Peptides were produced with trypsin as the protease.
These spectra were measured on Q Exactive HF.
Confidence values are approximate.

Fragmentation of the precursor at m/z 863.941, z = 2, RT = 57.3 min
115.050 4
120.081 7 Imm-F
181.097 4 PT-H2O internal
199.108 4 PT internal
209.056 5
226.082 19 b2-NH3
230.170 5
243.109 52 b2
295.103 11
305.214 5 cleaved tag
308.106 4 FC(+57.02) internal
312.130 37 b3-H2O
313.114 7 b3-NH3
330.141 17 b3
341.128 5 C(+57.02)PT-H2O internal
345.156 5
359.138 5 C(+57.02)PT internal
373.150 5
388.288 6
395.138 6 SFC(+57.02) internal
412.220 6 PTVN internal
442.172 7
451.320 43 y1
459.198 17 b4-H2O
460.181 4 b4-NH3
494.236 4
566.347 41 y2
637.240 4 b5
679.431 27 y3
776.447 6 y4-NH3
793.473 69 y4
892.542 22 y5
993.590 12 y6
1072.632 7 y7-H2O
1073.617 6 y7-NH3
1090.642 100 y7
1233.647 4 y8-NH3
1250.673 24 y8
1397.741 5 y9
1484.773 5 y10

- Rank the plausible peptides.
  NQSFC(+57.02)PTVNLDK(+304.21)
Estimated probability: 99%
Other possibilities: none

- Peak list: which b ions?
  b2, b3 and b5.

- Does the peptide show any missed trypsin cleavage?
  Count: 0.

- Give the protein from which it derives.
  Large ribosomal subunit protein uL15 (Rpl27a, P18445), residues 66 to 77; it is shared, with other genes numbering 5.

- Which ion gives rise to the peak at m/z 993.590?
  Ion y6 is the peak at m/z 993.590: the last 6 residues (TVNLDK), charge 1+.